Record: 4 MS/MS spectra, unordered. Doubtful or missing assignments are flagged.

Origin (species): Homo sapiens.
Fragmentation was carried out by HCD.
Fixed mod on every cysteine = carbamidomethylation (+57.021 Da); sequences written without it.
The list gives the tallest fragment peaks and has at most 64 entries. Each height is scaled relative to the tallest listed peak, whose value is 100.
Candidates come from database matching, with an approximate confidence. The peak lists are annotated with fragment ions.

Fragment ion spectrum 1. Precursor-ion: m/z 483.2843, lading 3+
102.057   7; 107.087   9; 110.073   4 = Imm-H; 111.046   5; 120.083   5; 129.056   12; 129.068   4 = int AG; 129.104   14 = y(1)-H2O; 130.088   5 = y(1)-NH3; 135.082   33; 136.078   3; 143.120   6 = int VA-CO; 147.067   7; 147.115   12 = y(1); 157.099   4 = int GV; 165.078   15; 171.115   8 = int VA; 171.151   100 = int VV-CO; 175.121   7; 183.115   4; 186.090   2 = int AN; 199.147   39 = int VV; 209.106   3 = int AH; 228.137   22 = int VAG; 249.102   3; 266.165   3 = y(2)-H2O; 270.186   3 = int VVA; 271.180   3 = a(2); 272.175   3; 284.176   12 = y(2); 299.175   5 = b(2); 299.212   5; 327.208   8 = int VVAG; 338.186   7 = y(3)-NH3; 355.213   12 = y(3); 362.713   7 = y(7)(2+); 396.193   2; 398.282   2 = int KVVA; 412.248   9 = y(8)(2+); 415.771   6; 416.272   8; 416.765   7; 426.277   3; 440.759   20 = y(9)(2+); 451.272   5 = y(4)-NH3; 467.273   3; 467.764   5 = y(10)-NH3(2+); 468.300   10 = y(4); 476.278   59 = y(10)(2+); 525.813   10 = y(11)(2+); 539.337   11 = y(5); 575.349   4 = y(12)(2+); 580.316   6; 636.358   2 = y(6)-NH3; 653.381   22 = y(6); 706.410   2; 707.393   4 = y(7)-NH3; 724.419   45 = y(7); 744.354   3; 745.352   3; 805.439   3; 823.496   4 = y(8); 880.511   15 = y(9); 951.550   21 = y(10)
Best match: [Acetyl]-QKVVAGVANALAHK (moderate); QK[Acetyl]VVAGVANALAHK (very low)
Positional isomers that this scan does not fully resolve.

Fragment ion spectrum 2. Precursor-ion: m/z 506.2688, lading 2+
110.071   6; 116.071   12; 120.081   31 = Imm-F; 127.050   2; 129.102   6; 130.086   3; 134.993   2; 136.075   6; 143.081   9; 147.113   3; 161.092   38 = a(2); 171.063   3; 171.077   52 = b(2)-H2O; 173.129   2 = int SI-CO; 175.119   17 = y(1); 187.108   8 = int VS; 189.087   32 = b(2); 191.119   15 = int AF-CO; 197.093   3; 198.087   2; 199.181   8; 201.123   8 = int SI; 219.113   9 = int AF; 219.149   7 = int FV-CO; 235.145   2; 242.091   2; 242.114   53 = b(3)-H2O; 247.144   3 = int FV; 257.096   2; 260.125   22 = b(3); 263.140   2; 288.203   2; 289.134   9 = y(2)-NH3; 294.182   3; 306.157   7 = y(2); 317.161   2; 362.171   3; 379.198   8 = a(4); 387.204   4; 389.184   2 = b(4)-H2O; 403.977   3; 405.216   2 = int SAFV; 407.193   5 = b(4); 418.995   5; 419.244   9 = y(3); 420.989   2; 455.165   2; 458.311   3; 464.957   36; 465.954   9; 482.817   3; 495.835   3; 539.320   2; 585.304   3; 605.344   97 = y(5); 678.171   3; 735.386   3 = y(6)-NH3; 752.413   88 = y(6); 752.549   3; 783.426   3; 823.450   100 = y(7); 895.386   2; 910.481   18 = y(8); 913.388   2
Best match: TSAFVSIMR (very high)
Theoretical neutral mass: 1010.5219 Da | Precursor mass error: +1.1 ppm | Backbone bonds with an ion: 7 of 8 | Taxon: Homo sapiens

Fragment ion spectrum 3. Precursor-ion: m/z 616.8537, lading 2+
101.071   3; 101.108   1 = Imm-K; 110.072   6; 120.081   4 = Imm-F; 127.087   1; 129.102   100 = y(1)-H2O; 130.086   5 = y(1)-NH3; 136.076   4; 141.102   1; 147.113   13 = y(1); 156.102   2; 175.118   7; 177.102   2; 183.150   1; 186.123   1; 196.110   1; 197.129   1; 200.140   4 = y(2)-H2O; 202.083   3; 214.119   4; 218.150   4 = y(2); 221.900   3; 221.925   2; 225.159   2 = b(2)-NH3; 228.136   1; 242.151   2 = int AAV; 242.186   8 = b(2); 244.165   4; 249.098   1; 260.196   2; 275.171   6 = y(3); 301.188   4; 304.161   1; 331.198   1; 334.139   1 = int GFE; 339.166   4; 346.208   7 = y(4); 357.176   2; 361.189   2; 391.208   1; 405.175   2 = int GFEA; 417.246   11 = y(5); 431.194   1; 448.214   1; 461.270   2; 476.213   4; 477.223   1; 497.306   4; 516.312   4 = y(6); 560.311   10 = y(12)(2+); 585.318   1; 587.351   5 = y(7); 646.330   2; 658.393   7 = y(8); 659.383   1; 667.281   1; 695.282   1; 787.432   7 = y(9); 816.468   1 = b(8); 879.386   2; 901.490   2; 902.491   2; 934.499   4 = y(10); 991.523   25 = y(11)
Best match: LKGFEAAVAAGAK (very high)
Theoretical neutral mass: 1231.6925 Da | Precursor mass error: +0.3 ppm | Backbone bonds with an ion: 12 of 12 | Taxon: Homo sapiens

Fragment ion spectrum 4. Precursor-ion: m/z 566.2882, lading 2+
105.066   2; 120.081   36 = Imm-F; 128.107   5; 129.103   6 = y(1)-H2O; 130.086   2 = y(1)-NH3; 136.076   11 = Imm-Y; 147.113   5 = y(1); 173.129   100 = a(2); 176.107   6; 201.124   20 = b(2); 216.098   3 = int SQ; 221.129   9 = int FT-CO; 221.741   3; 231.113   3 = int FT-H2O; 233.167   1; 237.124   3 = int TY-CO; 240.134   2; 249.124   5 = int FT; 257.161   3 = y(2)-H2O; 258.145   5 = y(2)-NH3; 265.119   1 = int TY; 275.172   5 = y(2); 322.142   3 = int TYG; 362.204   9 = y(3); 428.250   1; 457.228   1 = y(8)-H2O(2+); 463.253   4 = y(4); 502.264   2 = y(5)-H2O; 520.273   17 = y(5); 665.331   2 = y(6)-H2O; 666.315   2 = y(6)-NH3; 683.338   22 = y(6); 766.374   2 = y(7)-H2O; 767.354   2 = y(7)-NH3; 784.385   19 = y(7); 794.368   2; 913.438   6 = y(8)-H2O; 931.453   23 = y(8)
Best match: SIFTYGTSQK (very high)
Theoretical neutral mass: 1130.5608 Da | Precursor mass error: +0.9 ppm | Backbone bonds with an ion: 8 of 9 | Taxon: Homo sapiens